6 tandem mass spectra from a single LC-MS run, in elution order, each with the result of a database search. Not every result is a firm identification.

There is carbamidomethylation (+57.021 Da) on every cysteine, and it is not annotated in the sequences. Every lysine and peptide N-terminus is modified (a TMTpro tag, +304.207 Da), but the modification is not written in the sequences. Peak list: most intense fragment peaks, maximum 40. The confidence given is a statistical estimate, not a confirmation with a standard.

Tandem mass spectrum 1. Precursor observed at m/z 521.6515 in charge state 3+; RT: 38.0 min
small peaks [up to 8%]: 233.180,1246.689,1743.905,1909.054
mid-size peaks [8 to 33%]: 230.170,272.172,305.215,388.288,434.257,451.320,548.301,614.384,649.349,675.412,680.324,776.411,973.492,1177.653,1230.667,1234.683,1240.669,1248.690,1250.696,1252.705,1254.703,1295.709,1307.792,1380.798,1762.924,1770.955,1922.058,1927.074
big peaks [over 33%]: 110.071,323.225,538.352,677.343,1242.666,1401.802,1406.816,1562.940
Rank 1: EELVLHSK - 0.55
Fragment matches:
451.320	y1
538.352	y2
675.412	y3
434.257	b1
1562.940	prec
110.071	immonium H
305.215	cleaved tag

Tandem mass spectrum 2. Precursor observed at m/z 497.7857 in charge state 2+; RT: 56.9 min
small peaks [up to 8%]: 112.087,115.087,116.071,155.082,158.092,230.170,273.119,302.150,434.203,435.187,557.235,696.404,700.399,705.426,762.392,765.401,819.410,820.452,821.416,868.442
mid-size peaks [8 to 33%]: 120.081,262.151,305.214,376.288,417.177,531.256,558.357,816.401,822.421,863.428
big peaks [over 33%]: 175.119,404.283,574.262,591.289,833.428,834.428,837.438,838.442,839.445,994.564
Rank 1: no reliable match

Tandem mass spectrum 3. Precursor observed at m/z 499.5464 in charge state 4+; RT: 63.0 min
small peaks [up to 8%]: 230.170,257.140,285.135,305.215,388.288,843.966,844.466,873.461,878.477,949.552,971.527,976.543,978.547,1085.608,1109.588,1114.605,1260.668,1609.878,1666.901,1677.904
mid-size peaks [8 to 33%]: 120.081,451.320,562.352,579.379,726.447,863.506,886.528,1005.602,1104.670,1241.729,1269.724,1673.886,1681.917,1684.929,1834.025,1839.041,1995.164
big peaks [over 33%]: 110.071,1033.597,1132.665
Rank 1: ELSTQRLHFQK - 0.80
Fragment matches:
451.320	y1
579.379	y2
726.447	y3
863.506	y4
1132.665	b7
1269.724	b8
562.352	y2-NH3
1104.670	a7
1241.729	a8
1995.164	prec
257.140	HF-CO internal
285.135	HF internal
110.071	immonium H
120.081	immonium F
305.215	cleaved tag

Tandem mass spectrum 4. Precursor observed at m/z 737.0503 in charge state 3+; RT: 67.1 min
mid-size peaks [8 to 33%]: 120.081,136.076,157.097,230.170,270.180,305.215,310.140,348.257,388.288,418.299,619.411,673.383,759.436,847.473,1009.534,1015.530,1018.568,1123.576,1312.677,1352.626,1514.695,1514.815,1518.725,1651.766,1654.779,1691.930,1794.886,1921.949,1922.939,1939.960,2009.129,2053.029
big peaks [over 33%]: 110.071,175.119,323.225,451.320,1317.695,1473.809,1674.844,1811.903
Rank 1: no peptide assigned

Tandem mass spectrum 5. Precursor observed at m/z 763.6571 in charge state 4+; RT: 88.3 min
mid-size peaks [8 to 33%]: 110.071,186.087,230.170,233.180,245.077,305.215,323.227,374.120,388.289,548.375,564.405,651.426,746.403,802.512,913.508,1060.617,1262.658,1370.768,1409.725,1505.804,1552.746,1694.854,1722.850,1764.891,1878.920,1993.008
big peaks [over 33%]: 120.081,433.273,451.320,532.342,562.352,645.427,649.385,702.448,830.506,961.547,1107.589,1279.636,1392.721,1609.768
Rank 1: unknown

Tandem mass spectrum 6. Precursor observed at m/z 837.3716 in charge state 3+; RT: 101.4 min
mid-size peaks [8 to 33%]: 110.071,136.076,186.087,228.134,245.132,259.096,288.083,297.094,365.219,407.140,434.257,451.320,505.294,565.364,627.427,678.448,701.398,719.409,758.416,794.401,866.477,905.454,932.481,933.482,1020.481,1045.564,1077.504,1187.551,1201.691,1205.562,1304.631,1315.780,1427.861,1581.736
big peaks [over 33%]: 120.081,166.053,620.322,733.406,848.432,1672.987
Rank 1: no peptide assigned

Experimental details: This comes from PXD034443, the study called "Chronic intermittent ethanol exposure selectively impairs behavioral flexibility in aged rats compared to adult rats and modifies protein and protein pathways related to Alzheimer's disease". The specimen is from Rattus norvegicus. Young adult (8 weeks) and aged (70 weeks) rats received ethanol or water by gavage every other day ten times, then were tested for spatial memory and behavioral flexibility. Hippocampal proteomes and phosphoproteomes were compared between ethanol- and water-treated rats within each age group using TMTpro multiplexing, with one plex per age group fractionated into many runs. Experimental condition: material: hippocampus; time: young adult (8 weeks old at start); tmt mix: ethanol gavage and water gavage rats; fraction: 4. For digestion, trypsin was used. Recorded on Q Exactive HF.